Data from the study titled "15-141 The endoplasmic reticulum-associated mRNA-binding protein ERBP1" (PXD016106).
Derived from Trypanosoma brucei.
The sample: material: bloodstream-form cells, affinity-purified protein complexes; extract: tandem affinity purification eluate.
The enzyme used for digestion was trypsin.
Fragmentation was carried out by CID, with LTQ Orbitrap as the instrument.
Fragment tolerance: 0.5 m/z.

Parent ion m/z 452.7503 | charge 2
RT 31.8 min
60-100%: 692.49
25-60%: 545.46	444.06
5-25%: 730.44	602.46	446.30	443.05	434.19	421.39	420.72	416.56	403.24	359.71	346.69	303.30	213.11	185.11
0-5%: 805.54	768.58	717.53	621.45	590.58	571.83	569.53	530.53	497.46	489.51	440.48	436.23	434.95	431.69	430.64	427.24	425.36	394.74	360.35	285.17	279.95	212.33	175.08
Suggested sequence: VLM[Oxidation]ELQR
Match probability: 0.99
PTMs: oxidation on M3; Bonds covered: 6 of 6; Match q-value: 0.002; Protein's organism: Trypanosoma brucei; Measured neutral mass: 903.486 Da; Order not shown by the fragments: none
Explained peaks: y(2) +QR = 303.30 | y(3) +L = 416.56 | y(4) +E = 545.46 | y(5) +M[Oxidation] = 692.49 | y(5)^2 = 346.69 | y(6) +L = 805.54 | y(6)^2 = 403.24 | b(2) +VL = 213.11 | b(3) +M[Oxidation] = 360.35 | b(5) +EL = 602.46 | b(6) +Q = 730.44 | parent-H2O^2 = 444.06